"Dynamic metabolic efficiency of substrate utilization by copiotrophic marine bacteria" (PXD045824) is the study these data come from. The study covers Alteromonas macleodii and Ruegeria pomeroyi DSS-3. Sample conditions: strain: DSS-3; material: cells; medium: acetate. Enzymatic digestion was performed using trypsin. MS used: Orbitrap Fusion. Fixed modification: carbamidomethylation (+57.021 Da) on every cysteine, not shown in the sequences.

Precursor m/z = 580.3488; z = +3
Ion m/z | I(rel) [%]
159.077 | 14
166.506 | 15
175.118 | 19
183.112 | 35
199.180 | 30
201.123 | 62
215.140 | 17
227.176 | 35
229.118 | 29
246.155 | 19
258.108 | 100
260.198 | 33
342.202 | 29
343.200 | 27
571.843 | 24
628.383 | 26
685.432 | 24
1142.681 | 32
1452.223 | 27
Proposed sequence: AADILLEGVDKVLAALK (fairly high, 90%)
Mods: none | Intensity explained: 45% | Source protein: Adenylosuccinate lyase (purB, Q5LR27) | Neutral mass: 1738.025 Da
Explained peaks:
ion	m/z
b3	258.108
y2	260.198
int DIL	342.202
int VDK	343.200
y11 2+	571.843
y12 2+	628.383
y11	1142.681